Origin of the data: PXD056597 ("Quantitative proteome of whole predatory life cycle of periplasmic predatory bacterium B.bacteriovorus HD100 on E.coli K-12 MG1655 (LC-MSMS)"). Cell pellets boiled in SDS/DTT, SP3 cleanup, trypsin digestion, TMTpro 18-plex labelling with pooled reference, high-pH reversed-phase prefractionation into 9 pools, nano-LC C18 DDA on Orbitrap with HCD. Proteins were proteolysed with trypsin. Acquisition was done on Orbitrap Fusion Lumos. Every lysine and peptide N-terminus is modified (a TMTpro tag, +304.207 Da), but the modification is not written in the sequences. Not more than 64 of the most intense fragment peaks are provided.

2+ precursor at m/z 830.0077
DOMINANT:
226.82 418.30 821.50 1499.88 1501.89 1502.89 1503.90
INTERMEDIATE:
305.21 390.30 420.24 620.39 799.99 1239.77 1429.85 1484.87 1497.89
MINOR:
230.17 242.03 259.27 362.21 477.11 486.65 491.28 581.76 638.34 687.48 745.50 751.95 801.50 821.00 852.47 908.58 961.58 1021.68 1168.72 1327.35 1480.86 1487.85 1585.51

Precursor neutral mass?
Neutral mass: 1658.001 Da; formula: (m/z − 1.00728) × 2.

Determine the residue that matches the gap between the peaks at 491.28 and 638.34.
It works out to 147.06, which fits phenylalanine (F) (residue mass 147.07).

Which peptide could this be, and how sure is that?
DAFLTSLKR, high

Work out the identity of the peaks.
305.21 tag ion; 420.24 b1; 491.28 b2; 620.39 y8 2+; 638.34 b3; 821.00 prec-H2O 2+; 821.50 prec-NH3 2+; 852.47 b5; 908.58 y5; 1021.68 y6; 1168.72 y7; 1239.77 y8; 1484.87 b8

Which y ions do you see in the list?
y5, y6, y7 and y8.

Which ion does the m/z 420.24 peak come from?
The m/z 420.24 peak is b1, meaning the first residue (D), charge 1+.

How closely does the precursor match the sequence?
The theoretical m/z is 830.0079, which gives an error of -0.2 ppm.

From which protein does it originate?
Beta sliding clamp (dnaN, Q6MRS0), residues 263 to 271.